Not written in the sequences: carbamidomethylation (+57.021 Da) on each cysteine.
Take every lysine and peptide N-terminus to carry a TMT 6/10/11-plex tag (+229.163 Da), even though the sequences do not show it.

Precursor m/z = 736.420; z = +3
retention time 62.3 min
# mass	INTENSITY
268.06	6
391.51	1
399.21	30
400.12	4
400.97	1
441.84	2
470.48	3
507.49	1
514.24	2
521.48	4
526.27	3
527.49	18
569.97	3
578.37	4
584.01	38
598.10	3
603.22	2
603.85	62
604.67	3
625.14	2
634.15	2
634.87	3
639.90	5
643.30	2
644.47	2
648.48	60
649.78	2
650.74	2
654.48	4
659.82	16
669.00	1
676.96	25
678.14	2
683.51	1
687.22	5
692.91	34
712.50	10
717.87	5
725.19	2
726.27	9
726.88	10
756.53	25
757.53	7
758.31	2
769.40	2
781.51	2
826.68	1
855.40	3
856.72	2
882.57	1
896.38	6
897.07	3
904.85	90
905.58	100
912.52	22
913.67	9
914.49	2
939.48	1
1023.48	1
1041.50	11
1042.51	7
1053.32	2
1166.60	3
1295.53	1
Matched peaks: y4 = 399.21; y5 = 756.53; y6 = 855.40; y7 = 912.52; y8 = 1041.50; y8++ = 521.48; y10++ = 634.87; b6++ = 441.84; b7++ = 470.48; b8++ = 527.49; b9 = 1166.60; b9++ = 584.01; b10++ = 648.48; b11++ = 676.96; b12++ = 726.27; b13++ = 904.85; b13+++ = 603.85; b15+++ = 659.82; b16+++ = 692.91; y4 isotope = 400.12; y5 isotope = 757.53; y7 isotope = 913.67; y8 isotope = 1042.51
Shortlist:
- SHAEDLGNLEGVKPAVL	0.99
Mods: only the fixed ones
Formula: C92[13C]8H165N23[15N]2O30
Theoretical neutral mass: 2206.2363 Da
Protein: Band 3 anion transport protein (Slc4a1, P04919)
Organism: Mus musculus
Cleavage: one end was not made by the enzyme
Order not fixed by the main ion series: S1-L6, P14-A15

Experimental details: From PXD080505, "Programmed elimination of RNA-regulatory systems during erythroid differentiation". Species listed for the study: Homo sapiens and Mus musculus. Sample details: material: sorted blood reticulocytes; method: TMT multiplexed, SPS-MS3 with FAIMS; fraction: BPRP fraction 02. The protease here was trypsin. Fragmentation was done with CID. Fragment tolerance: 0.5 m/z.